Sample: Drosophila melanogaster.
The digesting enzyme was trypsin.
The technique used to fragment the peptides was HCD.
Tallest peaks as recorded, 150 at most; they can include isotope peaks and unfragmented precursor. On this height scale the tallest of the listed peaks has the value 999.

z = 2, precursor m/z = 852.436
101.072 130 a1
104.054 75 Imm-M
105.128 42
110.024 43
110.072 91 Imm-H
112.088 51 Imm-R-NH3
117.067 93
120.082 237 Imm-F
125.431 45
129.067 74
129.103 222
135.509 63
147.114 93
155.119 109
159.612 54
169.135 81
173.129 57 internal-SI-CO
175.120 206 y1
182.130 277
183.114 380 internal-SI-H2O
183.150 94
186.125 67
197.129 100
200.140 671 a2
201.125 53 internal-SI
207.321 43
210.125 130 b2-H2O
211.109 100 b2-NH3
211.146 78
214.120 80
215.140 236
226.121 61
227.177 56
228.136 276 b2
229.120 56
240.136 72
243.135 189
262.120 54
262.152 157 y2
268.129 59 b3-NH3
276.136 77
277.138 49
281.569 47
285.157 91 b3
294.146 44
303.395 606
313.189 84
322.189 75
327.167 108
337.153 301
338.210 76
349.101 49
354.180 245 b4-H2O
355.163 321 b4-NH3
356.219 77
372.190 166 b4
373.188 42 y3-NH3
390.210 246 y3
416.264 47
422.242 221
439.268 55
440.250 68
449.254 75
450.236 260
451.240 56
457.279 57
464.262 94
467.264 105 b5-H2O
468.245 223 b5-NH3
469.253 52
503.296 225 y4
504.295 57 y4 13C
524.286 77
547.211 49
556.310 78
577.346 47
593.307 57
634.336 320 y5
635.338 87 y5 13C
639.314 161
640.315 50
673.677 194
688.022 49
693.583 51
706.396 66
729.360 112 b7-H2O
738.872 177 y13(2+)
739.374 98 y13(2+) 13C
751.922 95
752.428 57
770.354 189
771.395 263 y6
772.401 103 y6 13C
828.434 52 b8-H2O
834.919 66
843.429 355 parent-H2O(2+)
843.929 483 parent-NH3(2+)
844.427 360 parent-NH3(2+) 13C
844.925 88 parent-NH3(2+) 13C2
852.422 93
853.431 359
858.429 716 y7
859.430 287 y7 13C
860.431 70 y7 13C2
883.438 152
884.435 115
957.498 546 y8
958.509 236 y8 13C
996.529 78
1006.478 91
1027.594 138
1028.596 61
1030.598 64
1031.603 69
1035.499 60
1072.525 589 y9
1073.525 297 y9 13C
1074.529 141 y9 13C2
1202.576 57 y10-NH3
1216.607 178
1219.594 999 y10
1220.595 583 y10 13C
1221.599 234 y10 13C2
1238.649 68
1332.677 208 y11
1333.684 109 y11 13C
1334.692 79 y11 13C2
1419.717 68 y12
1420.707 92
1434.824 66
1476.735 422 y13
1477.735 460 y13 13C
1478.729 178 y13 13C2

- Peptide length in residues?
  Residue count: 15.

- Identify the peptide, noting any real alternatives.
  1. QVGSIFDVSHMLQSR: confident